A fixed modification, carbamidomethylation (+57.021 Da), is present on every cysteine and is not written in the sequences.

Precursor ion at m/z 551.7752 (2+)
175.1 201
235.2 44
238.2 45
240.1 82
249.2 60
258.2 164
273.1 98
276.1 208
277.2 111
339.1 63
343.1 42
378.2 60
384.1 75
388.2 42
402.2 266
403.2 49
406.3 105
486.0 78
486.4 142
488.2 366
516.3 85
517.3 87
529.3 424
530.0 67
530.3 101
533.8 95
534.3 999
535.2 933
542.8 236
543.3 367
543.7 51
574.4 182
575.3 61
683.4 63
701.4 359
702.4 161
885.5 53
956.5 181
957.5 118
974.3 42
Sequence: RGEADATPSAK
Reliability: high, 99%
PTMs: none; Elemental formula: C44H75N15O18; Error: -5.1 ppm; Bonds covered: 5 of 10; Protein match: Srp40 C-terminal domain-containing protein (AB1Y20_017855, A0AB34JMY9); Residues: 64-74; Observed mass: 1101.536 Da; Residues whose order the peaks leave open: R1-E3, A4-D5, A6-T7, P8-S9
Interpreted peaks:
175.1 201 unassigned
235.2 44 unassigned
238.2 45 unassigned
240.1 82 unassigned
249.2 60 unassigned
258.2 164 unassigned
273.1 98 unassigned
276.1 208 unassigned
277.2 111 unassigned
339.1 63 unassigned
343.1 42 b3
378.2 60 unassigned
384.1 75 unassigned
388.2 42 unassigned
402.2 266 y4
403.2 49 y4 iso1
406.3 105 unassigned
486.0 78 unassigned
486.4 142 y5-17
488.2 366 unassigned
516.3 85 unassigned
517.3 87 unassigned
529.3 424 b5
530.0 67 unassigned
530.3 101 unassigned
533.8 95 unassigned
534.3 999 unassigned
535.2 933 unassigned
542.8 236 unassigned
543.3 367 p-18^2
543.7 51 unassigned
574.4 182 y6
575.3 61 y6 iso1
683.4 63 b7-18
701.4 359 b7
702.4 161 b7 iso1
885.5 53 b9
956.5 181 b10
957.5 118 b10 iso1
974.3 42 unassigned

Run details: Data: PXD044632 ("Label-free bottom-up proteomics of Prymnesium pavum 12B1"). Source organism: Prymnesium parvum. Recorded for this sample: strain: 12B1; material: lyophilized cell pellet; extract: tryptic peptides (urea/SDS lysate). The protease here was trypsin. Acquisition details: instrument Orbitrap Fusion, fragmentation CID. Fragment tolerance: 0.5 m/z.